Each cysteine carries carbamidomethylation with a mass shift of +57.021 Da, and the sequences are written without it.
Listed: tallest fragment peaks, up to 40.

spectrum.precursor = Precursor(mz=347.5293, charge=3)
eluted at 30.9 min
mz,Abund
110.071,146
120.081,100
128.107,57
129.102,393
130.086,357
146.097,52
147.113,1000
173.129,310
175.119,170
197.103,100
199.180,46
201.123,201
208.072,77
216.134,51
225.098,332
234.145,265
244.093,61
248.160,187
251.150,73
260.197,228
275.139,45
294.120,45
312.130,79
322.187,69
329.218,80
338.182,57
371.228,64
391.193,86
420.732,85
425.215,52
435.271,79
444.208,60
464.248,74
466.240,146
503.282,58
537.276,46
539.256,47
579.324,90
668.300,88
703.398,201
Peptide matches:
- ISHSLNELK [very high]
Modified residues: none | Formula: C45H77N13O15 | Monoisotopic mass: 1039.5662 Da | Mass error: -0.1 ppm | Intensity explained: 69% | Cleavages seen: 7 of 8 | Species: Homo sapiens | Stretches of unproven order: N6-E7
Fragment assignments:
m/z 147.113: y1
m/z 129.102: y1-H2O
m/z 130.086: y1-NH3
m/z 225.098: internal-SH
m/z 173.129: a2
m/z 260.197: y2
m/z 703.398: y6
m/z 201.123: b2
m/z 110.071: immonium H
m/z 197.103: internal-SH-CO
m/z 391.193: b7++
m/z 420.732: y7++
m/z 312.130: internal-SHS
m/z 464.248: y8++
m/z 371.228: y3-H2O
m/z 244.093: internal-NE
m/z 444.208: internal-SLNE
m/z 503.282: y4
m/z 338.182: b3
m/z 425.215: b4
m/z 294.120: internal-SHS-H2O

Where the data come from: The sample material stems from Homo sapiens. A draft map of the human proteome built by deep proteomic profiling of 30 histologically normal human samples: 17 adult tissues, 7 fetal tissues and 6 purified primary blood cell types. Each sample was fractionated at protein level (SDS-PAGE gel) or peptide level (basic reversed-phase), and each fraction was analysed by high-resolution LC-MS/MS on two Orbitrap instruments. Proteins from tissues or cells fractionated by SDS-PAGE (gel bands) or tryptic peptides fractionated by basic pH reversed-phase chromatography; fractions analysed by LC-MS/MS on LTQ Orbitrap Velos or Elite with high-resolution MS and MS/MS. Digestion enzyme: trypsin. Which fragmentation method? HCD.